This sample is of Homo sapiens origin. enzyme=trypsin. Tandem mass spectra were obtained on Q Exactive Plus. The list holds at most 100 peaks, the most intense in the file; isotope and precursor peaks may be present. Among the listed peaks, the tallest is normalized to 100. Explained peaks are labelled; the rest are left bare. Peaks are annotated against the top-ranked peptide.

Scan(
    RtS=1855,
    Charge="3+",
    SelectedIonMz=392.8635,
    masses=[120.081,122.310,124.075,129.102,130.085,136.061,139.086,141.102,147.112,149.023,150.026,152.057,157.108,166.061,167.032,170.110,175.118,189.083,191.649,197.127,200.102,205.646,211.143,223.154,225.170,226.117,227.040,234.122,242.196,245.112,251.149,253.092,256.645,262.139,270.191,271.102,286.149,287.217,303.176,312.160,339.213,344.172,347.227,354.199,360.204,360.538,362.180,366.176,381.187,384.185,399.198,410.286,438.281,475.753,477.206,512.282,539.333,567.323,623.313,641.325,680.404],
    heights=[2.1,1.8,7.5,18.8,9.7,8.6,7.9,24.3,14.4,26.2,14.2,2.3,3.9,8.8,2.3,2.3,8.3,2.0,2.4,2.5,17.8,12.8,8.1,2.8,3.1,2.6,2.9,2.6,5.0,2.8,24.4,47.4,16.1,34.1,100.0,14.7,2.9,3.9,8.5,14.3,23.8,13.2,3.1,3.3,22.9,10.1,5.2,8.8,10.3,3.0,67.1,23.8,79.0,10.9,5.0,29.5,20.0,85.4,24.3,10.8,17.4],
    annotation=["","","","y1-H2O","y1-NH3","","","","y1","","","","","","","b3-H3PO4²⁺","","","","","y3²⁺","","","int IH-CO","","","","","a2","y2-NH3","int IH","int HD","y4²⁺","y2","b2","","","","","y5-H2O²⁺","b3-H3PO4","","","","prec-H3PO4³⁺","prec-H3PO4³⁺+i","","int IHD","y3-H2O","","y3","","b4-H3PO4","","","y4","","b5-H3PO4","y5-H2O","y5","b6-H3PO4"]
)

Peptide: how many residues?
Residues: 9.

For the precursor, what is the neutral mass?
By the relation M = (m/z − 1.00728) × 3, M is 1175.569 Da.

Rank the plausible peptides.
RLS(ph)VEIHDK
Confidence: 99%